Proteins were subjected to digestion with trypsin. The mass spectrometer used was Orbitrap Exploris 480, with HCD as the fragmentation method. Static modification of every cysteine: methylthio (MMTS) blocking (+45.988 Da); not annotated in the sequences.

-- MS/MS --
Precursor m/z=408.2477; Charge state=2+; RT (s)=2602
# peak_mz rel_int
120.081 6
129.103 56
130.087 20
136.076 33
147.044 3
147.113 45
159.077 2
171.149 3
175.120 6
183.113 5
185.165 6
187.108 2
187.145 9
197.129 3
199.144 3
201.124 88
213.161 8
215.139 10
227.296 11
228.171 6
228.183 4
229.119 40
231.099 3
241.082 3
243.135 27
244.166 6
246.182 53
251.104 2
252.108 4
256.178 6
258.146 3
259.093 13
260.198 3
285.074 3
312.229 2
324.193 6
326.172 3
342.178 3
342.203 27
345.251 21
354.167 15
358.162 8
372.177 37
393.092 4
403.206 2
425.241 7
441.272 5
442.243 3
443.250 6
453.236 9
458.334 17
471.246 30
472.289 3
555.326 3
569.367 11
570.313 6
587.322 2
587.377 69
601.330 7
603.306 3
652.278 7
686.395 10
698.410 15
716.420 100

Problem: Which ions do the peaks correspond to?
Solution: {"716.42": "y6", "201.12": "a2", "587.38": "y5", "129.10": "y1-H2O", "246.18": "y2", "147.11": "y1", "229.12": "b2", "372.18": "int EEL", "471.25": "b4", "243.14": "int EL", "342.20": "int ELV", "345.25": "y3", "130.09": "y1-NH3", "458.33": "y4", "354.17": "int EEL-H2O", "698.41": "y6-H2O", "259.09": "int EE", "569.37": "y5-H2O", "215.14": "int EL-CO", "453.24": "b4-H2O", "213.16": "int LV", "358.16": "b3", "185.17": "int LV-CO", "324.19": "int ELV-H2O", "443.25": "a4", "570.31": "b5", "228.17": "y2-H2O", "441.27": "int ELVV", "171.15": "int VV-CO", "231.10": "int EE-CO", "199.14": "int VV", "241.08": "int EE-H2O", "312.23": "int LVV"}

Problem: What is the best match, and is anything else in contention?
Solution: VEELVVK
Confidence: 99%
Next best: none in contention

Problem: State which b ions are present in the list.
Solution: b2, b3, b4 and b5.

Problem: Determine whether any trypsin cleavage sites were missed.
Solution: There are none.

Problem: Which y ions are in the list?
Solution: y1, y2, y3, y4, y5 and y6.